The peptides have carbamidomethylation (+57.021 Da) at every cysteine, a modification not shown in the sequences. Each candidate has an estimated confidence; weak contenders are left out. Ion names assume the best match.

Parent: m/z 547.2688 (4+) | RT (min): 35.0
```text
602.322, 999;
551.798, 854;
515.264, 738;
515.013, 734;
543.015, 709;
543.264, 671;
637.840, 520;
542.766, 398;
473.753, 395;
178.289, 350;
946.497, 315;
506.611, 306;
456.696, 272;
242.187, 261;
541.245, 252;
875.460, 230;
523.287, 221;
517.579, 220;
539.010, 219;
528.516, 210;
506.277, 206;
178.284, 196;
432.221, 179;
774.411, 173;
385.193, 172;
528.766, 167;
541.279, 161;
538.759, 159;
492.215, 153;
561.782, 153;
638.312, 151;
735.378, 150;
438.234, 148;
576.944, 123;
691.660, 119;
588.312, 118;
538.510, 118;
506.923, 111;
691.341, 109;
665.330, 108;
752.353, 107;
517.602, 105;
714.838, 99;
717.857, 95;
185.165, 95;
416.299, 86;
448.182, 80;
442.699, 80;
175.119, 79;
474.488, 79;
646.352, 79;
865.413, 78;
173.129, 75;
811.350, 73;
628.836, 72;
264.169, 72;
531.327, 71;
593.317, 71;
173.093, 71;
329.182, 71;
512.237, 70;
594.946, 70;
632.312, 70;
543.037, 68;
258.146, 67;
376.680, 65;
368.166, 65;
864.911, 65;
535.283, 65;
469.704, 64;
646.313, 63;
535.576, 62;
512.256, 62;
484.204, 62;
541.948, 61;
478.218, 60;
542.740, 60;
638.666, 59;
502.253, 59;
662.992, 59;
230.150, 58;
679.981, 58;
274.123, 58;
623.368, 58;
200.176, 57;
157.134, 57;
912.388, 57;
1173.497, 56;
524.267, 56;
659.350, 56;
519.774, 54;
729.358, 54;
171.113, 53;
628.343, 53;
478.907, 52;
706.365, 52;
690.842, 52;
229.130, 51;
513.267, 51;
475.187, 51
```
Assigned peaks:
m/z 175.119: y1
m/z 416.299: y3
m/z 531.327: y4
m/z 646.352: y5
m/z 774.411: y6
m/z 875.460: y7
m/z 438.234: y7++
m/z 946.497: y8
m/z 473.753: y8++
m/z 523.287: y9++
m/z 551.798: y10++
m/z 602.322: y11++
m/z 637.840: y12++
m/z 717.857: y13++
m/z 478.907: y13+++
m/z 691.660: y18+++
m/z 274.123: b2
m/z 524.267: b4
m/z 638.312: b5
m/z 752.353: b6
m/z 376.680: b6++
m/z 912.388: b7
m/z 456.696: b7++
m/z 492.215: b8++
m/z 542.740: b9++
m/z 628.343: y5-H2O
m/z 593.317: y11-H2O++
m/z 628.836: y12-H2O++
m/z 368.166: b6-NH3++
m/z 448.182: b7-NH3++
m/z 542.766: parent-H2O++++
m/z 543.015: parent-NH3++++
m/z 729.358: parent+++
m/z 171.113: int(VA)
m/z 173.093: int(AT)
m/z 242.187: int(KL)
m/z 258.146: int(TGV)
m/z 329.182: int(ATGV)
m/z 543.264: parent-NH3++++ isotope
Match: ICHLNNCATGVATQDDKLR - 99%
Chemical formula: C88H148N30O31S2
Cleavages seen: 16 of 18
Order not shown by the fragments: H3-L4, K17-L18

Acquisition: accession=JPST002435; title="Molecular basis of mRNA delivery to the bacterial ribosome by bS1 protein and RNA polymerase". Organism(s): Escherichia coli. Conditions of this sample: fraction: peptide SEC fraction 10. Protease for the digest: trypsin. Spectra were acquired by HCD fragmentation; the instrument was Orbitrap Fusion Lumos.